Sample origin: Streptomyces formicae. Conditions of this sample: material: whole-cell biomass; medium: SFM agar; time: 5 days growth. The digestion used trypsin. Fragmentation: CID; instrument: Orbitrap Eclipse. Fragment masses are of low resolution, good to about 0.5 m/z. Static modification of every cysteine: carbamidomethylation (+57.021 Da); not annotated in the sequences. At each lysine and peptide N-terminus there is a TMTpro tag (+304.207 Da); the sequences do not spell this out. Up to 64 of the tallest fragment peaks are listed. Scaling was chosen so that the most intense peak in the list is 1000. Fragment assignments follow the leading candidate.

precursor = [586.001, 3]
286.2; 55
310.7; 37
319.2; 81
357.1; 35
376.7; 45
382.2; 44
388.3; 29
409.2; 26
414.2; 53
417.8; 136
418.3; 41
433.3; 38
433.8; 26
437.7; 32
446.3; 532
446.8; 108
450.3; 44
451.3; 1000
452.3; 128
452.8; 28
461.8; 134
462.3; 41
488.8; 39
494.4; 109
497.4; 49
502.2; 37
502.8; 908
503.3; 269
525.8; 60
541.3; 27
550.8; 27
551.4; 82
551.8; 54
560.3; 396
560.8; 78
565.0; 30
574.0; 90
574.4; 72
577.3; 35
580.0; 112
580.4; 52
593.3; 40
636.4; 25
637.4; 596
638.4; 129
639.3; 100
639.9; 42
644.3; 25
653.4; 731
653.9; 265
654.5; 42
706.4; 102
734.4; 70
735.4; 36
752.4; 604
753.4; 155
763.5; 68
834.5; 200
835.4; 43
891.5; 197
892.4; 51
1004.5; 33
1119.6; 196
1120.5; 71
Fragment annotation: 451.3 y1 +K, 637.4 y2 +W, 319.2 y2 2+, 752.4 y3 +D, 376.7 y3 2+, 461.8 y5 2+ +GL, 497.4 y6 2+ +A, 525.8 y7 2+ +G, 593.3 b3 +SSN, 706.4 b4 +L, 763.5 b5 +G, 382.2 b5 2+, 834.5 b6 +A, 417.8 b6 2+, 891.5 b7 +G, 446.3 b7 2+, 1004.5 b8 +L, 502.8 b8 2+, 1119.6 b9 +D, 560.3 b9 2+, 653.4 b10 2+ +W, 734.4 y3-H2O, 551.4 b9-H2O 2+, 580.0 precursor-H2O 3+, 452.3 y1 isotope, 638.4 y2 isotope, 753.4 y3 isotope, 835.4 b6 isotope, 892.4 b7 isotope, 1120.5 b9 isotope
Putative peptide: SSNLGAGLDWK
Chance of being right: 0.99
PTMs: only the fixed ones | Cleavages seen: 8 of 10 | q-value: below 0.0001 | Organism: Streptomyces formicae | Residues the ladder does not order: S1-N3